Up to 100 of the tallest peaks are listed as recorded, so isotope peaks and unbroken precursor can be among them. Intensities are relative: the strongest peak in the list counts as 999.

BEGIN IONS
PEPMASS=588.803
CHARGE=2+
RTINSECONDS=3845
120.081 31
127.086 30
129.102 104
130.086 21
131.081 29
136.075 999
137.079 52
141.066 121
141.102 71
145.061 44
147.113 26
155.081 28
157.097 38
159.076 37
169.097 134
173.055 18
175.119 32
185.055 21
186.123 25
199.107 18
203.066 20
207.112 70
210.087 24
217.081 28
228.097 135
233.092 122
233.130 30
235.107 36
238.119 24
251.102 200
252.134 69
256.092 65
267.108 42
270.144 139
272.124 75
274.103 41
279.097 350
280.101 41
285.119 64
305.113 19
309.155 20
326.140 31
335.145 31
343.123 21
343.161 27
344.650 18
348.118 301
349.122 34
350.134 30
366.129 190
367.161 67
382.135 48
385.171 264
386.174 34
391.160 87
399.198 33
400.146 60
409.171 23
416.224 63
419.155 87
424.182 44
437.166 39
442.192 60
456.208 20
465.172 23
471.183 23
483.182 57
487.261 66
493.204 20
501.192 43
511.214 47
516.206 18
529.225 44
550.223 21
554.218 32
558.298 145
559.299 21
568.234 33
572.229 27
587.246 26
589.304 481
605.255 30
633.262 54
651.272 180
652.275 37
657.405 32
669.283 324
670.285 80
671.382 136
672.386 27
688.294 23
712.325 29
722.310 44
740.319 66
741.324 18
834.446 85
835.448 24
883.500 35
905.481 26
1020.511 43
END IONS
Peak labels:
136.075: imm(Y)
558.298: y6
671.382: y7
129.102: a2
834.446: y8
272.124: b3
487.261: y5
416.224: y4
137.079: imm(Y) isotope
1020.511: y10
157.097: b2
399.198: y4-17
175.119: y1
350.134: int(DAY)
672.386: y7 isotope
343.161: b4
905.481: y9
835.448: y8 isotope
559.299: y6 isotope
Potential peptides:
#1 GVDAYLAAPGSR [99%]
Intensity explained: 27%
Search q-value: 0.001
From protein: KRR-R motif-containing protein 1 (AXG93_4689s1300, A0A176WM02)
Protein positions: 379-390
Measured neutral mass: 1175.591 Da
Order taken from the database: G1-V2, P9-S11

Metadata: The sample was sourced from Marchantia polymorpha. The protein sample was treated with trypsin for digestion. Mass spectrometer: Orbitrap Exploris 480. Fragmentation method: HCD.